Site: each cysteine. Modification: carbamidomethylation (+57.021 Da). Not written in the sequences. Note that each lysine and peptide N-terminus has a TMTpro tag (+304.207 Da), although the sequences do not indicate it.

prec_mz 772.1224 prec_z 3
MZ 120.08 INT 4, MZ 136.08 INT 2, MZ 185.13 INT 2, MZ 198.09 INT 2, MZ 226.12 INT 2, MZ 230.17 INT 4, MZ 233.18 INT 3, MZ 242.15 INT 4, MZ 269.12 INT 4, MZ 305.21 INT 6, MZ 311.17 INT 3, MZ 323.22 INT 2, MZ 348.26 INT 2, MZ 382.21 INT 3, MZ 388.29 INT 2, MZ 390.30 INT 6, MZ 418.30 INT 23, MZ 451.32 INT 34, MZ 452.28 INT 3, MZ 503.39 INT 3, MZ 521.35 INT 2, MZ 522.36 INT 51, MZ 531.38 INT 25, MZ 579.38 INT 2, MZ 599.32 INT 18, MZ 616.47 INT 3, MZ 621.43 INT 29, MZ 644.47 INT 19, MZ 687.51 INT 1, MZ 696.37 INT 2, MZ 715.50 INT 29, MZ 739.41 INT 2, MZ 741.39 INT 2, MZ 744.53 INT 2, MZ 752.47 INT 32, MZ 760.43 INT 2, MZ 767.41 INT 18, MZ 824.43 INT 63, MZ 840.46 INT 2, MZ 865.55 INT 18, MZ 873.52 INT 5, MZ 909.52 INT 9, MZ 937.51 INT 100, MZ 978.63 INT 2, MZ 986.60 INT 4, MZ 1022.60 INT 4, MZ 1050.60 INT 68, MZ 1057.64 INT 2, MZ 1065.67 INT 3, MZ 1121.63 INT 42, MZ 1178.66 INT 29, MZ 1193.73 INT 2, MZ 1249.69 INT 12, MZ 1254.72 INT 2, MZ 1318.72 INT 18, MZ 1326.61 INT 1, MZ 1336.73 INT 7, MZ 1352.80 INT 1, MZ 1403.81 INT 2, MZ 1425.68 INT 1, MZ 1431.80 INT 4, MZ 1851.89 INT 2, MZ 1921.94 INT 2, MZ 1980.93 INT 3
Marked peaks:
imm F: 120.08
internal IA: 185.13
internal PAG: 226.12
internal AGL: 242.15
tag ion: 305.21
y1: 451.32
b1: 452.28
y2: 522.36
b2: 599.32
y3: 621.43
b3: 696.37
a4: 739.41
y4: 752.47
b5-CH4SO: 760.43
b4: 767.41
b5: 824.43
y5: 865.55
b6-CH4SO: 873.52
a6: 909.52
b6: 937.51
y6: 978.63
b7-CH4SO: 986.60
a7: 1022.60
b7: 1050.60
b8-CH4SO: 1057.64
y7: 1065.67
b8: 1121.63
b9: 1178.66
y9: 1193.73
b10: 1249.69
b11-H2O: 1318.72
b11: 1336.73
b12-H2O: 1431.80
Sequence: FM[Oxidation]PAGLIAGASLLMVAK
Est. probability: 0.99
Could also be: none close
Modifications: oxidation on M2 | Chemical formula: C94[13C]14H182N20[15N]4O26S2 | Calculated mass: 2313.3450 Da | Precursor mass error: +0.2 ppm | Share of listed intensity explained: 79% | Bond coverage: 16 of 16 | Protein match: Transmembrane protein 14C (Tmem14c, F7FLK4) | Position in protein: 87-103 | Order taken from the database: none

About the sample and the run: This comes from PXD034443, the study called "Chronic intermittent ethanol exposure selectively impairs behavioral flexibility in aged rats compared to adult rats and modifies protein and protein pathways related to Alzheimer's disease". Organism(s): Rattus norvegicus. Recorded for this sample: material: hippocampus; time: aged (70 weeks old at start); tmt mix: ethanol gavage and water gavage rats; fraction: 13. Digestion protease: trypsin. For these measurements the instrument was Q Exactive HF.